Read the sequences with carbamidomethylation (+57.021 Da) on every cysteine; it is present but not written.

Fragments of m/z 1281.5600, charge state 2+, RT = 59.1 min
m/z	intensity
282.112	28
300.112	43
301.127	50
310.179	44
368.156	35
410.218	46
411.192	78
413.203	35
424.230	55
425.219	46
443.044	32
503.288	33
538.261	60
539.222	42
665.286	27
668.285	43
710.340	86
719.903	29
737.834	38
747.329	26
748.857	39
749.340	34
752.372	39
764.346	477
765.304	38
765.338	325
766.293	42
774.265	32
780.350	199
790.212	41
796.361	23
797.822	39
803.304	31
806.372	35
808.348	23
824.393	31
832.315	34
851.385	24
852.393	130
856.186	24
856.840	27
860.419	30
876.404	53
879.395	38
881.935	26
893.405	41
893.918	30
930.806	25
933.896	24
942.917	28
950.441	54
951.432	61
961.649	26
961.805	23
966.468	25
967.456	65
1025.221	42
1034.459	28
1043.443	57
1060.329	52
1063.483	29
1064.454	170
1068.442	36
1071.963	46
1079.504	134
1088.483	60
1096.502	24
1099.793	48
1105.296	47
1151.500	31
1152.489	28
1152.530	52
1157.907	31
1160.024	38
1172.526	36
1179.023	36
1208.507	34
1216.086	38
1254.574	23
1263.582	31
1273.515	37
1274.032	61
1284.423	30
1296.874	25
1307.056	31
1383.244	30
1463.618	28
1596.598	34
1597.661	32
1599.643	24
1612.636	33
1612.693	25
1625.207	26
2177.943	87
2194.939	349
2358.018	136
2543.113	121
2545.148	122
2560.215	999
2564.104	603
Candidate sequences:
#1 GFYPSDISVEWESN[Deamidated]GQPEN[Deamidated]NYK [75%]
#2 GFYPSDISVEWESN[Deamidated]GQPENN[Deamidated]YK [5%]
The doubt is over which residue is modified.
Neutral mass: 2561.105 Da
Annotation (best match): 310.18 -> y(2) | 668.29 -> y(5) | 765.34 -> y(6) | 893.41 -> y(7) | 950.44 -> y(8) | 1152.49 -> y(10) | 2194.94 -> y(19) | 2358.02 -> y(20) | 368.16 -> b(3) | 780.35 -> b(7) | 966.47 -> b(9) | 1612.69 -> b(14) | 747.33 -> y(6)-H2O | 2177.94 -> y(19)-NH3 | 1263.58 -> b(11)-H2O

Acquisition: Digestion of the proteins employed trypsin. Mass spectrometer used: Q Exactive.